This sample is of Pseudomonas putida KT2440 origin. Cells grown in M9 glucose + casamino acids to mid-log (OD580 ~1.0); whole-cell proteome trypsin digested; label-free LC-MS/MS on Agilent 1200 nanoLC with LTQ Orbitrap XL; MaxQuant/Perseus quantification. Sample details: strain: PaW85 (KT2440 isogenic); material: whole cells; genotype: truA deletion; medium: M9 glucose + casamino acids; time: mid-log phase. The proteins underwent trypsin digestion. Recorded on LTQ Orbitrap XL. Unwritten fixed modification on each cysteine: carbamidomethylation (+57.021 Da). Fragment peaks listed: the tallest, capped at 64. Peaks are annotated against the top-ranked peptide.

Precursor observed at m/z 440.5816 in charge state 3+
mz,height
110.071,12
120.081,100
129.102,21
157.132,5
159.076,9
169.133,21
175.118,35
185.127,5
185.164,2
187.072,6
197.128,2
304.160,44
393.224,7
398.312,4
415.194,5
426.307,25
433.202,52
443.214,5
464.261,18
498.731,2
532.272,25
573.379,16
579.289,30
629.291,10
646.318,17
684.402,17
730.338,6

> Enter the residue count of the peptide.
11 residues in total.

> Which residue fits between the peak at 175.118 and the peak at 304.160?
With a residue mass of 129.043, glutamate (E) matches the gap of 129.042.

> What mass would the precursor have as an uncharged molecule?
Subtract 1.00728 from the m/z and multiply the result by 3: 1318.723 Da.

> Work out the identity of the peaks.
175.12: y1; 304.16: y2; 433.20: y3; 532.27: y4; 646.32: y5; 426.31: b4; 573.38: b5; 415.19: y3-H2O; 629.29: y5-NH3; 730.34: y6-NH3; 398.31: a4; 157.13: int. IA-CO; 185.13: int. IA; 120.08: imm(F)

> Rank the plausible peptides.
KIALFTNVEER (firm)